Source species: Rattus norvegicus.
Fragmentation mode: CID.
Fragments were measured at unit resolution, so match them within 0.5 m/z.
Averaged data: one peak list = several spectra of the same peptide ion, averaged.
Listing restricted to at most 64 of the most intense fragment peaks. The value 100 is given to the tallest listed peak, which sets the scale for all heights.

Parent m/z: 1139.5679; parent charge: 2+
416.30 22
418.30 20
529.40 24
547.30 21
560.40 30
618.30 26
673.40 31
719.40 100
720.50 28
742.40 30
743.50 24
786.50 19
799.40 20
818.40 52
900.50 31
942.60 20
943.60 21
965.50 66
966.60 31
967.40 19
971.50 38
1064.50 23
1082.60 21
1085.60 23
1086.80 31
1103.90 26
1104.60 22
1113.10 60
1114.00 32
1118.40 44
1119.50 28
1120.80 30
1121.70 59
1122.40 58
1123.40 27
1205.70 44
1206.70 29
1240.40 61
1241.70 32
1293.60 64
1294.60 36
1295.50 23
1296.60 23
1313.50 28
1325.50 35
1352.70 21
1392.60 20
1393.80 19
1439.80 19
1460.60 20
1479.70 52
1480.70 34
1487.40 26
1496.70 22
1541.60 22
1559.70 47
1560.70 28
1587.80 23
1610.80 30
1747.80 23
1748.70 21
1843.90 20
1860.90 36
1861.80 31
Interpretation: GAQVVAC[+57.0215]LSVNDVFVTAEWGR
P(correct): 99%
Monoisotopic mass: 2277.1212 Da
Explained intensity: 40%
Bonds covered: 10 of 20
Residues the ladder does not order: G1-L8, N11-D12, W19-R21
What each peak is:
y3: 418.30
y4: 547.30
y5: 618.30
y6: 719.40
y7: 818.40
y8: 965.50
y9: 1064.50
y11: 1293.60
y12: 1392.60
y13: 1479.70
b8: 799.40
b13: 1313.50
b14: 1460.60
b15: 1559.70
b18: 1860.90
b11-NH3: 1082.60
b18-NH3: 1843.90
y6 13C: 720.50
y8 13C: 966.60
y11 13C: 1294.60
y13 13C: 1480.70
b15 13C: 1560.70
b18 13C: 1861.80